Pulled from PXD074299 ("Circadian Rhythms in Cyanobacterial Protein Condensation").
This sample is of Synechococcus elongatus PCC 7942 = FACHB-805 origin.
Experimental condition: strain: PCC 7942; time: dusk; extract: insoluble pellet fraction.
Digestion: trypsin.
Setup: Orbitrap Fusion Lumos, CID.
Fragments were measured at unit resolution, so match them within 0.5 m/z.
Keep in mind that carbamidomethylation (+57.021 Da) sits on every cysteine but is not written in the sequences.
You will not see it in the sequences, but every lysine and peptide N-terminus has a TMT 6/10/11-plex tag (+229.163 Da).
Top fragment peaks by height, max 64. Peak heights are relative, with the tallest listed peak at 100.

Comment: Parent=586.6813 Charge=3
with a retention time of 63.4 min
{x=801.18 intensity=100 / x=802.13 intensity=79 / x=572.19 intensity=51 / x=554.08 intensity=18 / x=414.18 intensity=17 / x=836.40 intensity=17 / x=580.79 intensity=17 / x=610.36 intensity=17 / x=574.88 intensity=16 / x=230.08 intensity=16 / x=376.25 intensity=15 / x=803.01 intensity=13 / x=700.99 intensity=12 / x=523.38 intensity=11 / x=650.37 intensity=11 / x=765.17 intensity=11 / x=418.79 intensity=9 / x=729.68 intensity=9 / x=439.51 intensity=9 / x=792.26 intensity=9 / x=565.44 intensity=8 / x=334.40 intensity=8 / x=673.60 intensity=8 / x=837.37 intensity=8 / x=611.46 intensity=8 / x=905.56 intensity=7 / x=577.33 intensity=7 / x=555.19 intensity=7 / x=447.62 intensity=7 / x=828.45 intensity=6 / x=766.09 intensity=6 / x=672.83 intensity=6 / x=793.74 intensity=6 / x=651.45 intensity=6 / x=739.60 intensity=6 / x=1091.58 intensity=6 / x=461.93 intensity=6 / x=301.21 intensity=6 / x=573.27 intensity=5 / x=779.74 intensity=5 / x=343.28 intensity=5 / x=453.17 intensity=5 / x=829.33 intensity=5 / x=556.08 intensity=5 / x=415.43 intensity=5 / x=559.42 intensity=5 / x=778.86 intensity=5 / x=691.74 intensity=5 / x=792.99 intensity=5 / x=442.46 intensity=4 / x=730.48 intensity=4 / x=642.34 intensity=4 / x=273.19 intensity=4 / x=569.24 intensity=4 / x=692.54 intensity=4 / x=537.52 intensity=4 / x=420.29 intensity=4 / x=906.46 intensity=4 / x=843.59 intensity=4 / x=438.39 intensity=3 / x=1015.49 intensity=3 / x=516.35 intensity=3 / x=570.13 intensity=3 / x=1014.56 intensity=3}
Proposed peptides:
#1 AIPRPGTPESFK | firm, 99%
Modified residues: only the fixed ones
Chemical formula: C75[13C]8H134N18[15N]2O21
Calculated mass: 1757.0241 Da
Precursor mass error: -1.2 ppm
Backbone bonds with an ion: 7 of 11
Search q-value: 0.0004
Fragment assignments:
- y(1), 376.25
- y(2), 523.38
- y(3), 610.36
- y(5), 836.40
- y(5)^2, 418.79
- y(8), 1091.58
- y(10)^2, 672.83
- y(11)^2, 729.68
- b(1), 301.21
- b(2), 414.18
- b(7)^2, 461.93
- b(9)^2, 574.88
- b(4)-NH3, 650.37
- b(7)-NH3, 905.56
- a(1), 273.19
- p-H2O^3, 580.79
- y(3) iso1, 611.46
- b(4)-NH3 iso1, 651.45
- y(5) iso1, 837.37
- b(7)-NH3 iso1, 906.46